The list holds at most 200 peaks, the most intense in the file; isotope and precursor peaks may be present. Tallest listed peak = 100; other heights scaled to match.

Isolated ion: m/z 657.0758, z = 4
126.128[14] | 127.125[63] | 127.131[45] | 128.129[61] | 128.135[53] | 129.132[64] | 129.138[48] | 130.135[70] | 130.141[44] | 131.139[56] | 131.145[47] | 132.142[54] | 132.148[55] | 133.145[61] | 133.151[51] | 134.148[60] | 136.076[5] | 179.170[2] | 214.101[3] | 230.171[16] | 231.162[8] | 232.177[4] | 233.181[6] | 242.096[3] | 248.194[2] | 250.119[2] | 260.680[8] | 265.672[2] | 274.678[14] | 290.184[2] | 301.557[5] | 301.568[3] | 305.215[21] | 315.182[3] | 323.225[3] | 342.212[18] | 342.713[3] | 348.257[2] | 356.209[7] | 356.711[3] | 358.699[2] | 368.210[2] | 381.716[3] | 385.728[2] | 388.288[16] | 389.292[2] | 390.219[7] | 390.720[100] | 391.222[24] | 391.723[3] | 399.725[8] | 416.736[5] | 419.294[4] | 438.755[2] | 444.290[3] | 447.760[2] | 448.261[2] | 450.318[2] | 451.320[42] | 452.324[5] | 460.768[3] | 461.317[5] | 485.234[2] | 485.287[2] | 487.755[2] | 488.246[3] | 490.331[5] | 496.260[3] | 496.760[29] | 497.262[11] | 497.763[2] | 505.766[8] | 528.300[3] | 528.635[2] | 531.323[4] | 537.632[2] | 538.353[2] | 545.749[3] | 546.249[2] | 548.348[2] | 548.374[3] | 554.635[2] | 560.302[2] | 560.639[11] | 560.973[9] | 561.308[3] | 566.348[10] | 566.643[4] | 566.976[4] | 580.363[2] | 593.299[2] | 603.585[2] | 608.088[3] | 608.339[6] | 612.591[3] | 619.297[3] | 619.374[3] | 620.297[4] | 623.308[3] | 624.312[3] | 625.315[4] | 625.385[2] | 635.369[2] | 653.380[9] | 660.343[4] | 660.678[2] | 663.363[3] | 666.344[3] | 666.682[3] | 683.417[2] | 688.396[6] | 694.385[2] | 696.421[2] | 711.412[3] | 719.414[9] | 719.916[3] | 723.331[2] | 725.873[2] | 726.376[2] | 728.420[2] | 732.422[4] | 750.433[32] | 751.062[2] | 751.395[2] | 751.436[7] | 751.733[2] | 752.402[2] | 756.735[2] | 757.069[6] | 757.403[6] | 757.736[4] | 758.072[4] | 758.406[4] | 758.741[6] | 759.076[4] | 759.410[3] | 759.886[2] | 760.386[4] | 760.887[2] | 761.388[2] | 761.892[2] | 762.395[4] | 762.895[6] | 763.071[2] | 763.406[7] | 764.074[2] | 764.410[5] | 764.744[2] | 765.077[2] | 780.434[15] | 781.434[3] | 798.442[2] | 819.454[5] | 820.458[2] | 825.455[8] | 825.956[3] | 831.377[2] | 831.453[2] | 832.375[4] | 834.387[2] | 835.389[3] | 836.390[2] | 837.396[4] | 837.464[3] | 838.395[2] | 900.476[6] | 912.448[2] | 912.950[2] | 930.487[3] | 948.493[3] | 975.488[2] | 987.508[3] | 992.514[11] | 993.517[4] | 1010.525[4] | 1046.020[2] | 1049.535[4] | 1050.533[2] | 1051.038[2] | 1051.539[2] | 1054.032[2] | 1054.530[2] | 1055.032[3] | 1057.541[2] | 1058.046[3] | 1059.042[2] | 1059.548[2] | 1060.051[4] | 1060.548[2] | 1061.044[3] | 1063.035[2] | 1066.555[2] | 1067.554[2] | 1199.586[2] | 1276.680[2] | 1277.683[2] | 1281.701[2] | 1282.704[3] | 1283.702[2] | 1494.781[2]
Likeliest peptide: [TMTpro]-RSYS[Phospho]PDGK[TMTpro]ES[Phospho]PSDK[TMTpro]
Confidence: very high, 99%
PTMs: a TMTpro tag on the N-terminus, phosphorylation on S4, a TMTpro tag on K8, phosphorylation on S10 and a TMTpro tag on K14; Formula: C88[13C]21H178N22[15N]6O41P2; Theoretical neutral mass: 2624.2706 Da; Share of listed intensity explained: 73%; Precursor neutral mass: 2624.274 Da; Residues the ladder does not order: S4-D6, G7-S10
Peak assignments:
- 126.128: reporter ion
- 127.125: reporter ion
- 127.131: reporter ion
- 128.129: reporter ion
- 128.135: reporter ion
- 129.132: reporter ion
- 129.138: reporter ion
- 130.135: reporter ion
- 130.141: reporter ion
- 131.139: reporter ion
- 131.145: reporter ion
- 132.142: reporter ion
- 132.148: reporter ion
- 133.145: reporter ion
- 133.151: reporter ion
- 134.148: reporter ion
- 136.076: imm Y
- 231.162: b1^2+
- 265.672: b2-H2O^2+
- 274.678: b2^2+
- 305.215: tag ion
- 356.209: b3^2+
- 356.711: b3^2+ 13C
- 390.720: b4-H3PO4^2+
- 391.222: b4-H3PO4^2+ 13C
- 391.723: b4-H3PO4^2+ 13C2
- 451.320: y1
- 452.324: y1 13C
- 461.317: b1
- 490.331: int(GK[TMTpro])
- 496.760: b6-H3PO4^2+
- 497.262: b6-H3PO4^2+ 13C
- 497.763: b6-H3PO4^2+ 13C2
- 531.323: b2-NH3
- 545.749: b6^2+
- 546.249: b6^2+ 13C
- 548.348: b2
- 566.348: y2
- 619.374: int(GK[TMTpro]E)
- 635.369: y3-H2O
- 653.380: y3
- 683.417: a3
- 694.385: b3-NH3
- 711.412: b3
- 719.414: y8-H3PO4^2+
- 719.916: y8-H3PO4^2+ 13C
- 732.422: y4-H2O
- 750.433: y4
- 751.436: y4 13C
- 759.886: y8-NH3^2+
- 780.434: b4-H3PO4
- 781.434: b4-H3PO4 13C
- 819.454: y5-H3PO4
- 820.458: y5-H3PO4 13C
- 825.455: y10-H3PO4^2+
- 825.956: y10-H3PO4^2+ 13C
- 831.453: int(PDGK[TMTpro]E)
- 948.493: y6-H3PO4
- 992.514: b6-H3PO4
- 993.517: b6-H3PO4 13C
- 1049.535: b7-H3PO4
- 1050.533: b7-H3PO4 13C

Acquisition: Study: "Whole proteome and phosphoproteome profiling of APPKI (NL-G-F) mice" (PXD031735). Sample species: Mus musculus. Sample conditions: material: brain. Protease: trypsin. Fragmentation: HCD; instrument: Q Exactive HF.